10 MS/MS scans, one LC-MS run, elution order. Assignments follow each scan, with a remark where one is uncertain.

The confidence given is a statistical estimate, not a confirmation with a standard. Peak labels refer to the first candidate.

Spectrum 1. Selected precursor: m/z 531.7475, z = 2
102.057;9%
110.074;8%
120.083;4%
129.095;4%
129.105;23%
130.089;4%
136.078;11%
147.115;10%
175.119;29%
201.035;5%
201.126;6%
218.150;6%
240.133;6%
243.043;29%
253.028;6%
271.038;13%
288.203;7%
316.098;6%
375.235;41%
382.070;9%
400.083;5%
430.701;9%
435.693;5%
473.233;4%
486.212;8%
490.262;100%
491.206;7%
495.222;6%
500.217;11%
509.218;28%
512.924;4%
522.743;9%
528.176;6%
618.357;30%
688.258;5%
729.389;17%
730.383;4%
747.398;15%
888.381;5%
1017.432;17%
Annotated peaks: y1 +R 175.119, y2 +I 288.203, y3 +S 375.235, y4 +D 490.262, y5 +K 618.357, y6 +E 747.398, b2 +C[+125.0477]S 316.098, b5 +EKD 688.258, b7 +SI 888.381, y4-NH3 473.233, y6-H2O 729.389, precursor-H2O++ 522.743
Match: C[+125.0477]SEKDSIR, highly likely, 90%

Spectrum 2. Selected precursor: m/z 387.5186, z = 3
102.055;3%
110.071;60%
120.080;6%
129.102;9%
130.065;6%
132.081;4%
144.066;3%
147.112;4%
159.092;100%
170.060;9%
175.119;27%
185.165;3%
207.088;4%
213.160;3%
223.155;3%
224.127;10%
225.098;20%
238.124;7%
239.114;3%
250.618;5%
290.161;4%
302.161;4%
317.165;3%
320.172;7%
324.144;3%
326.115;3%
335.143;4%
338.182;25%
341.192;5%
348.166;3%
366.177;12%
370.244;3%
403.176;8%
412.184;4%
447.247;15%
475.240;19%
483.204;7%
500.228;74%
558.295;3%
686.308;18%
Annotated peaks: y1 +R 175.119, y2 +C[+125.0477] 403.176, y3 +P 500.228, y3++ 250.618, y4 +W 686.308, y5++ +H 412.184, b2 +HS 225.098, b3 +I 338.182, b4 +H 475.240, b4++ 238.124, y3-NH3 483.204, y4-NH3++ 335.143, b2-H2O 207.088, b3-H2O 320.172, a4 447.247, int. HW 324.144, int. PC[+125.0477] 326.115, imm(H) 110.071, imm(W) 159.092
Match: HSIHWPC[+125.0477]R, highly likely, 90%

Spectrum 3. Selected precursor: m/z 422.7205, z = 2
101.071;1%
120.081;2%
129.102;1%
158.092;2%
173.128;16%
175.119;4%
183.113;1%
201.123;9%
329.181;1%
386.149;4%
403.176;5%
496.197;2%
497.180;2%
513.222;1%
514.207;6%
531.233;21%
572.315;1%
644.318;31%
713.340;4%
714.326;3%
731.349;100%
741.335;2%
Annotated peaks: y1 +R 175.119, y5 644.318, y6 +S 731.349, b2 +LS 201.123, y1-NH3 158.092, y6-H2O 713.340, y6-NH3 714.326, b2-H2O 183.113, a2 173.128
Match: LSGLC[+125.0477]AR, about even, 55%; alternatively LSLGC[+125.0477]AR, less likely, 30%; alternatively LSGLAC[+125.0477]R, less likely, 5%
These differ by one swap of neighbours.

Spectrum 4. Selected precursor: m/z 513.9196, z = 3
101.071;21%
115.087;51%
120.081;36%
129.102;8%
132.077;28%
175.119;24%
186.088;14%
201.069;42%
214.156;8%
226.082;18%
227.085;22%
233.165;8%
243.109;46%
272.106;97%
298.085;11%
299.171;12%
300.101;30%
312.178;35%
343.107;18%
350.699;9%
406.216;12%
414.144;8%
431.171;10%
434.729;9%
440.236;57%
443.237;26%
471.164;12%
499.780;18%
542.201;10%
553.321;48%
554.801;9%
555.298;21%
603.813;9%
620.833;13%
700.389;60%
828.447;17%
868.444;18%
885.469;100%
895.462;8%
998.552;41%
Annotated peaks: y1 +R 175.119, y2 +H 312.178, y3 +Q 440.236, y4 +L 553.321, y5 +F 700.389, y5++ 350.699, y6 +Q 828.447, y7 +G 885.469, y7++ 443.237, y8 +L 998.552, y8++ 499.780, y10++ +NQ 620.833, b2 +AC[+125.0477] 300.101, b3 +N 414.144, b4 +Q 542.201, y6-NH3++ 406.216, y7-NH3 868.444, y7-NH3++ 434.729, y9-NH3++ 555.298, a2 272.106, int. GQ 186.088, int. NQ 243.109, int. QLG 299.171, int. C[+125.0477]N 343.107, int. C[+125.0477]NQ 471.164, imm(Q) 101.071, imm(F) 120.081
Match: AC[+125.0477]NQLGQFLQHR, highly likely, 90%

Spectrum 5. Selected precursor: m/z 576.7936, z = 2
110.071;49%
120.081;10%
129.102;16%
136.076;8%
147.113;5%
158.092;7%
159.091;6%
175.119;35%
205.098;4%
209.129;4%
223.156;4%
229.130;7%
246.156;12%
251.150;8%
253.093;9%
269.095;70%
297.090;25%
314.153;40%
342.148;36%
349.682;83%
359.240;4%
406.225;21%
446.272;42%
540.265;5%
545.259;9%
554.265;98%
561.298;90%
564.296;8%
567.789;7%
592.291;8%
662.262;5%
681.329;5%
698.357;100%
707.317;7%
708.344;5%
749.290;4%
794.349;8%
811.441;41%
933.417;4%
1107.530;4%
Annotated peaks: y1 +R 175.119, y2 +A 246.156, y3 +I 359.240, y4 +S 446.272, y5 +D 561.298, y6 +H 698.357, y6++ 349.682, y7 +L 811.441, y7++ 406.225, b2 +C[+125.0477]L 342.148, b4 +LH 592.291, b5 +D 707.317, b6 +S 794.349, y1-NH3 158.092, y2-NH3 229.130, y6-NH3 681.329, a2 314.153, a4 564.296, precursor-H2O++ 567.789, int. LH-CO 223.156, int. LH 251.150, int. HD 253.093, imm(H) 110.071
Match: C[+125.0477]LLHDSIAR, highly likely, 90%

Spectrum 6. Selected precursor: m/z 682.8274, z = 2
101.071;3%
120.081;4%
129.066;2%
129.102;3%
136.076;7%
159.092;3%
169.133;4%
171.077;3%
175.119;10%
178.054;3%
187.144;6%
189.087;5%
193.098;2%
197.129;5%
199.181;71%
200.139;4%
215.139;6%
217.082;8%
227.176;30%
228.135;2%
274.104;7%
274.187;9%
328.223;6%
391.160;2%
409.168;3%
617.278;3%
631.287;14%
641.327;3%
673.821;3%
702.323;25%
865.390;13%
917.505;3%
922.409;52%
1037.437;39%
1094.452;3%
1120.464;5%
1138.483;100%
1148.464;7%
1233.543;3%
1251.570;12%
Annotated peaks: y1 +R 175.119, y2 +V 274.187, y4 +C[+125.0477]E 631.287, y5 +A 702.323, y6 +Y 865.390, y7 +G 922.409, y8 +D 1037.437, y9 +T 1138.483, y10 +L 1251.570, b2 +LL 227.176, b3 +T 328.223, y9-H2O 1120.464, y10-H2O++ 617.278, a2 199.181, precursor-H2O++ 673.821, int. LT-CO 187.144, int. TD-CO 189.087, int. LT-H2O 197.129, int. LT 215.139, int. TD 217.082, int. TDG 274.104, imm(Y) 136.076
Match: LLTDGYAC[+125.0477]EVR, highly likely, 90%

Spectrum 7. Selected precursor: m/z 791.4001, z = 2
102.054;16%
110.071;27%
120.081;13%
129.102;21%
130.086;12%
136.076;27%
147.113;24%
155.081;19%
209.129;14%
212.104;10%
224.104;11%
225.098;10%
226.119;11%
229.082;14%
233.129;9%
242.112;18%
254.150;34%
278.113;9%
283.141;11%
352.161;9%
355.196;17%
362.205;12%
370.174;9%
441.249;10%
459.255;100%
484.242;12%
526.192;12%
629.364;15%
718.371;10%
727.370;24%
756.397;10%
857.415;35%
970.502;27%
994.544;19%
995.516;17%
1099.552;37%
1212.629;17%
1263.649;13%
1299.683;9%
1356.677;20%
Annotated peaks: y1 +K 147.113, y3 +SQ 362.205, y4 +P 459.255, y6 +GL 629.364, y7 +C[+125.0477] 857.415, y8 +L 970.502, y9 +E 1099.552, y10 +L 1212.629, y11 +S 1299.683, y12 +G 1356.677, y13++ +P 727.370, b3 +AGP 226.119, b4 +G 283.141, b5 +S 370.174, y1-H2O 129.102, y1-NH3 130.086, y4-H2O 441.249, y13-H2O++ 718.371, b5-H2O 352.161, int. GP 155.081, int. GPG 212.104, int. PGS-H2O 224.104, int. PGS 242.112, int. PGSL 355.196, int. PGSLE 484.242, imm(E) 102.054
Match: AGPGSLELC[+125.0477]GLPSQK, highly likely, 90%

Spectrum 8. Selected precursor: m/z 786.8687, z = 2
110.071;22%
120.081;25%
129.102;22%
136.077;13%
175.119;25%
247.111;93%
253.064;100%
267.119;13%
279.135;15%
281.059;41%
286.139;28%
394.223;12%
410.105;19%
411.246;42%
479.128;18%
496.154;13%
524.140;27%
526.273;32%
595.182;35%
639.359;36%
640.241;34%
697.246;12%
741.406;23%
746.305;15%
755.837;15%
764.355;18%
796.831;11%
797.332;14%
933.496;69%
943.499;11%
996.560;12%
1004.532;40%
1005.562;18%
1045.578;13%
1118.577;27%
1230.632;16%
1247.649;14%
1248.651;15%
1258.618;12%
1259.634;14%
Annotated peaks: y1 +R 175.119, y3 +HV 411.246, y4 +D 526.273, y5 +L 639.359, y7 +FF 933.496, y8 +A 1004.532, y9 +N 1118.577, b5 640.241, y3-NH3 394.223, imm(H) 110.071, imm(F) 120.081
Match: C[+125.0477]PENAFFLDHVR, highly likely, 90%

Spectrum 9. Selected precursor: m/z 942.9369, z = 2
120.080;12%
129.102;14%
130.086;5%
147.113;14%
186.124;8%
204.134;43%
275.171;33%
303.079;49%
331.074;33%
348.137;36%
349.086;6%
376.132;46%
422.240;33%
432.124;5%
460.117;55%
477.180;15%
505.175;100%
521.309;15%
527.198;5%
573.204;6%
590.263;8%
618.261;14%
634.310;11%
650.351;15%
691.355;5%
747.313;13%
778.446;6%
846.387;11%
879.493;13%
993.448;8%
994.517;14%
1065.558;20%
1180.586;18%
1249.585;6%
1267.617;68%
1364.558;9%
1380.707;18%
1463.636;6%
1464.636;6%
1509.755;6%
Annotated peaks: y1 +K 147.113, y2 +G 204.134, y3 +A 275.171, y4 +F 422.240, y5 +V 521.309, y6 +E 650.351, y7 +K 778.446, y8 +T 879.493, y9 +D 994.517, y10 +A 1065.558, y11 +D 1180.586, y12 +S 1267.617, y12++ 634.310, y13 +I 1380.707, y14 +E 1509.755, b2 +C[+125.0477]F 376.132, b3 +E 505.175, b4 +I 618.261, b11 1364.558, b12 +V 1463.636, y1-H2O 129.102, y1-NH3 130.086, y2-H2O 186.124, a2 348.137, a3 477.180, a4 590.263, imm(F) 120.080, b12 iso1 1464.636
Match: C[+125.0477]FEISDADTKEVFAGK, highly likely, 90%

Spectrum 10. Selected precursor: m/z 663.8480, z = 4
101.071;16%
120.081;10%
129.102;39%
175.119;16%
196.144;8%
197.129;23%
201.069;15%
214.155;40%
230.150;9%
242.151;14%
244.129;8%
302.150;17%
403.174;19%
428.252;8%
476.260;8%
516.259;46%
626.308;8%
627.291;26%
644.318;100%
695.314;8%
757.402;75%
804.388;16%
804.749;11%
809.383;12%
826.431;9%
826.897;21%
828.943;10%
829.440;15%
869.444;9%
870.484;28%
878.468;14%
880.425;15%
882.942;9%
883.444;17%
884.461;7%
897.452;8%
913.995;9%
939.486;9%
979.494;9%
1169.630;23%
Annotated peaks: y1 +R 175.119, y2 +C[+125.0477] 403.174, y3 +L 516.259, y4 +Q 644.318, y5 +L 757.402, y6 +L 870.484, y9 +GEL 1169.630, y13++ 828.943, y14++ +V 878.468, y15++ +A 913.995, b2 +QI 242.151, b7 897.452, y4-H2O 626.308, y4-NH3 627.291, b5-H2O 695.314, b6-NH3 809.383, b7-NH3 880.425, b8-NH3 979.494, b14-NH3++ 826.897, b15-H2O++ 882.942, b15-NH3++ 883.444, b16-H2O++ 939.486, a1 101.071, a2 214.155, int. TK 230.150, int. DK 244.129, int. DKLA 428.252, y13++ iso1 829.440
Match: QIC[+125.0477]DKLAVEETKGELLLQLC[+125.0477]R, highly likely, 90%

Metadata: The sample originates from Homo sapiens. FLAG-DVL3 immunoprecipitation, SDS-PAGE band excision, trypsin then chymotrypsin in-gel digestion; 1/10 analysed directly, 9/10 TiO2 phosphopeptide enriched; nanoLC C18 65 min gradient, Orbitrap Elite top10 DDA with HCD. The sample: strain: HEK293T; material: cells, anti-FLAG immunoprecipitate (DVL3 gel band); genotype: FLAG-DVL3 overexpression; treatment: PLK1 co-expression; extract: unenriched digest. The proteins had been digested by trypsin. Spectra from LTQ Orbitrap Elite, fragmentation method HCD.